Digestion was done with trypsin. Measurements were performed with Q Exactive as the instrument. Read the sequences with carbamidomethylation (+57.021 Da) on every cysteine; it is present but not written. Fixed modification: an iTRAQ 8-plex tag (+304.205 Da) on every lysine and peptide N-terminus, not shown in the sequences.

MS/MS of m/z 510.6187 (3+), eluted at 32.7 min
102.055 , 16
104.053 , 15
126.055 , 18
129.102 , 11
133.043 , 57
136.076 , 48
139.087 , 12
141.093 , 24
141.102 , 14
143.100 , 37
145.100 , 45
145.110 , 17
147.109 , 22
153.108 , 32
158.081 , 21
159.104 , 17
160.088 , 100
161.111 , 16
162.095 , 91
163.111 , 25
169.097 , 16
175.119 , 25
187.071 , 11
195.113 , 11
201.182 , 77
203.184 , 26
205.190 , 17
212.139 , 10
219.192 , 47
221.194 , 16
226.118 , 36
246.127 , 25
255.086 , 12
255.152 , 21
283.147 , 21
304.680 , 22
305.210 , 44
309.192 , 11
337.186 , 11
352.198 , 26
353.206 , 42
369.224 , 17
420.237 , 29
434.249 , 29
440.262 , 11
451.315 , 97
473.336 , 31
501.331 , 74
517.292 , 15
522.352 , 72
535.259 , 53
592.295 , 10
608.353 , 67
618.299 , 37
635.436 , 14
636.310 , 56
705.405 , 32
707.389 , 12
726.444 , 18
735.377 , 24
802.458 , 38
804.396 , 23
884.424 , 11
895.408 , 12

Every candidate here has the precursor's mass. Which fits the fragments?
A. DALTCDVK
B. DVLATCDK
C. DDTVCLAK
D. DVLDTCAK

C, namely DDTVCLAK.

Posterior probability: 0.99
Assigned peaks: 451.315 y1 | 522.352 y2 | 635.436 y3 | 420.237 b1 | 535.259 b2 | 636.310 b3 | 735.377 b4 | 895.408 b5 | 618.299 b3-18 | 133.043 immonium C(cam) | 305.210 whole tag